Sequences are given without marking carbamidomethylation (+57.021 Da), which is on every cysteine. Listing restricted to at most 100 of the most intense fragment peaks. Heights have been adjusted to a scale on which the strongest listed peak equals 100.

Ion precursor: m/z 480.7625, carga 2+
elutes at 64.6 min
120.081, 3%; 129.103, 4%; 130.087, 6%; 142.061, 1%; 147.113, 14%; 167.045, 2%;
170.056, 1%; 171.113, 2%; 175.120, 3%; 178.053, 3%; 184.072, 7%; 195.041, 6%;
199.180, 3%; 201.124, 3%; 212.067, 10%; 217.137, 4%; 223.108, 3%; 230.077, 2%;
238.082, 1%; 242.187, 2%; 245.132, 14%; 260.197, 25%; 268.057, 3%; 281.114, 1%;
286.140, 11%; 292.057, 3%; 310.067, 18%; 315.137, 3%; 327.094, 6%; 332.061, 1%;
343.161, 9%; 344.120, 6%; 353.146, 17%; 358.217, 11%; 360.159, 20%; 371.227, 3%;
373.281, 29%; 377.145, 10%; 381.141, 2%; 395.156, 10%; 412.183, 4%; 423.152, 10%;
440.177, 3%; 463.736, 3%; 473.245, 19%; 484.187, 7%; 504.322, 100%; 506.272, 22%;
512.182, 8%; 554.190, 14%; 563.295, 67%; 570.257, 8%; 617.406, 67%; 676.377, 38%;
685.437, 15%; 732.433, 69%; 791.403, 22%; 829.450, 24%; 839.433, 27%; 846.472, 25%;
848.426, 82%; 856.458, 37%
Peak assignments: y(1) (147.113), y(2) (260.197), y(3) (373.281), y(4) (504.322), y(5) (617.406), y(6) (732.433), y(7) (846.472), b(3) (344.120), y(1)-H2O (129.103), y(1)-NH3 (130.087), y(2)-H2O (242.187), y(7)-NH3 (829.450), b(2)-NH3 (212.067), b(3)-NH3 (327.094), b(4)-NH3 (440.177), IM-CO internal (217.137), ND internal (230.077), IM internal (245.132), NDI internal (343.161), IML internal (358.217), DIM internal (360.159), DIML internal (473.245)
Best hit: NNDIMLIK
Assignment confidence: near certain
Modifications: none; Precursor error: -0.6 ppm; Explained intensity: 49%; Cleavages seen: 7 of 7; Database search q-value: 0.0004; Neutral mass: 959.510 Da; Termini: one end was not made by the enzyme

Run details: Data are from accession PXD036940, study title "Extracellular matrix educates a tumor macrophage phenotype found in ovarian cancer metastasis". The sample was sourced from Homo sapiens. Experimental condition: clinical group: ovarian cancer metastasis; extract: ECM enrichment, urea solubilization, trypsin digest. For digestion, trypsin was used. Spectra were acquired on Q Exactive.